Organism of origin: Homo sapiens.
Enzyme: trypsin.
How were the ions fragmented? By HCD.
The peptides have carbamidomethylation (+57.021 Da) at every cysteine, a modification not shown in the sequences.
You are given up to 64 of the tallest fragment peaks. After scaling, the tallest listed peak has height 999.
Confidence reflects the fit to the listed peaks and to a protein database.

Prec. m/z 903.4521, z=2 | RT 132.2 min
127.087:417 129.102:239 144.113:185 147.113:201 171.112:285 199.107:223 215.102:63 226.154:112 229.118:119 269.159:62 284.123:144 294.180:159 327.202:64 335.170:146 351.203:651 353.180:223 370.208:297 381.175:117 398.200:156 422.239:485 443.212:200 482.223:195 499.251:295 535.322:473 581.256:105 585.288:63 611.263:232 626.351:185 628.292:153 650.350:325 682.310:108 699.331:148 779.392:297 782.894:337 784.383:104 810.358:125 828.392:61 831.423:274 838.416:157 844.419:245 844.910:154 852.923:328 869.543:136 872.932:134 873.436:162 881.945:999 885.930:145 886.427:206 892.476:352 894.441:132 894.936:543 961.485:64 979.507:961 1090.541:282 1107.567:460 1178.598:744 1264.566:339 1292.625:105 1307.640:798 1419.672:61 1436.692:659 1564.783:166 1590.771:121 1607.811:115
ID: [Carbamyl]-TPKEEAQSLEDLAGFK [very strong]
PTMs: carbamylation on the N-terminus
Calculated monoisotopic mass: 1804.8843 Da
Mass error: +3.0 ppm
Explained intensity: 64%
Precursor neutral mass: 1804.890 Da
Stretches of unproven order: none
Fragment ions:
y1	147.113
y2	294.180
y3	351.203
y4	422.239
y5	535.322
y6	650.350
y7	779.392
y8	892.476
y9	979.507
y10	1107.567
y11	1178.598
y12	1307.640
y13	1436.692
y14	1564.783
y14 2+	782.894
y15 2+	831.423
b3	370.208
b4	499.251
b5	628.292
b6	699.331
y1-H2O	129.102
y10-NH3	1090.541
y13-NH3	1419.672
b3-NH3	353.180
b4-NH3	482.223
b5-NH3	611.263
b6-NH3	682.310
b7-NH3	810.358
prec-H2O 2+	894.441
prec-NH3 2+	894.936
PK internal	226.154
DL internal	229.118